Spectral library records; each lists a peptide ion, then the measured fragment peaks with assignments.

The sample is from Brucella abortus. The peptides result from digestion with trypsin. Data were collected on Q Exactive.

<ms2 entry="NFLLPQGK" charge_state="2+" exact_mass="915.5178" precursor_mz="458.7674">
<productMz>120.081 129.103 130.066 136.076 147.113 149.045 167.055 172.076 175.091 186.124 189.103 198.124 199.181 204.135 217.098 221.084 225.043 226.120 227.104 233.165 234.124 239.096 245.093 261.160 262.119 271.145 281.051 283.140 295.104 299.072 301.151 313.149 314.182 315.167 316.166 330.181 332.193 341.149 342.178 357.192 358.180 375.203 394.208 396.223 406.738 411.236 412.224 429.246 441.743 472.323 524.321 542.330 552.312 619.330 655.415 768.396 802.482 812.470</productMz>
<h>434 42 104 11 16 83 52 37 106 12 13 28 12 111 170 47 153 256 36 56 599 122 49 31 159 45 16 77 38 108 38 85 45 58 53 25 66 57 34 35 33 139 64 27 16 100 38 999 54 15 59 304 33 15 183 11 12 89</h>
<annotation>"imm F" "y(1)-18" "" "" "y(1)" "" "" "" "" "y(2)-18" "" "int(PQ-28)" "" "y(2)" "" "" "" "int(PQ)" "" "int(FL-28)" "a(2)" "" "b(2)-17" "int(FL)" "b(2)" "" "" "int(PQG)" "" "" "" "" "y(3)-18" "y(3)-17" "" "" "y(3)" "" "" "b(3)-18" "b(3)-17" "b(3)" "" "int(LPQG)" "" "y(4)-18" "" "y(4)" "" "" "" "y(5)" "" "" "y(6)" "" "y(7)" ""</annotation>
</ms2>
Posterior probability: 0.99

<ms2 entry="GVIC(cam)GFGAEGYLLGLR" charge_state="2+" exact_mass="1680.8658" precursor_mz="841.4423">
<productMz>120.082 129.103 131.119 133.043 157.098 175.119 218.060 270.182 274.122 287.207 317.133 331.145 345.228 365.129 374.151 458.308 493.213 571.390 606.300 697.854 706.855 791.480 920.525 991.563 1048.583 1195.650 1252.674 1412.703 1525.790</productMz>
<h>34 118 96 48 34 107 119 145 142 44 31 56 206 99 32 138 34 96 30 46 33 403 355 262 999 353 859 480 33</h>
<annotation>"imm F" "a(2)" "" "imm C(cam)" "b(2)" "y(1)" "int(C(cam)G)" "b(3)" "int(IC(cam))" "" "" "int(IC(cam)G)" "y(3)" "int(C(cam)GF)" "" "y(4)" "" "y(5)" "" "y(13)-18(2+)" "y(13)(2+)" "y(7)" "y(8)" "y(9)" "y(10)" "y(11)" "y(12)" "y(13)" "y(14)"</annotation>
</ms2>
Posterior probability: 0.99

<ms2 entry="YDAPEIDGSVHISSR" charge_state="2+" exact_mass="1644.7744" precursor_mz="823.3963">
<productMz>136.076 169.098 175.120 199.134 227.103 251.104 279.098 298.142 340.187 349.184 350.138 455.217 462.266 513.351 535.215 561.764 586.310 599.325 600.314 648.830 663.329 684.352 694.371 698.395 785.433 814.419 842.448 957.478 977.424 978.436 1040.550 1058.384 1070.553 1100.536 1199.603 1200.582 1296.651 1419.696</productMz>
<h>271 74 288 193 452 68 427 86 99 309 104 139 234 217 74 104 635 396 100 924 291 334 141 121 95 99 577 999 86 132 83 236 529 75 260 87 482 108</h>
<annotation>"imm Y" "int(AP)" "y(1)" "" "int(PE)" "a(2)" "b(2)" "int(APE)" "int(PEI)" "y(3)" "b(3)" "int(PEID)" "y(4)" "" "" "" "" "y(5)" "y(11)(2+)" "y(12)(2+)" "" "y(13)(2+)" "" "y(6)" "y(7)" "" "y(8)" "y(9)" "" "" "" "" "y(10)" "" "y(11)" "" "y(12)" ""</annotation>
</ms2>
Posterior probability: 0.99